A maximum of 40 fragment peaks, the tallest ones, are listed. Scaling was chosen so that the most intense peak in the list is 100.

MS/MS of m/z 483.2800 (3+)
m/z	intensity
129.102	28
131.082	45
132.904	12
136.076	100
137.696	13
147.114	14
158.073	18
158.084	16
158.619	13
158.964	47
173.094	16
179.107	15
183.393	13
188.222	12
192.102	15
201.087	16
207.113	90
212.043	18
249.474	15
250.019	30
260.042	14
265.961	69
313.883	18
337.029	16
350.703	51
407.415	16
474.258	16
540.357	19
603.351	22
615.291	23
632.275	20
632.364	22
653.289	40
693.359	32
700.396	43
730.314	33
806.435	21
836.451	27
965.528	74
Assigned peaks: 147.114 (y1+ +K) | 131.082 (y2++ +N) | 173.094 (b2+ +TA) | 700.396 (b7+) | 350.703 (b7++) | 129.102 (y1-H2O+)
Plausible peptides:
#1 TATGQIKVALFGNK 0.90
PTMs: none | Calculated mass: 1446.8195 Da | Mass error: -0.9 ppm | Matched intensity: 18% | From protein: Inactive pancreatic lipase-related protein 1 (PNLIPRP1, P54315) | Protein positions: 368-381

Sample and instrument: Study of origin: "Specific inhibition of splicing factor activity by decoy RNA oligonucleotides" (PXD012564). The biological material was derived from Homo sapiens. The sample: strain: HEK293; material: nuclear extract; extract: biotinylated RNA oligonucleotide pull-down. The protease used was trypsin. The peptides were measured on Q Exactive. Multiply charged fragments may be listed at their singly charged m/z, since the data were charge-deconvoluted.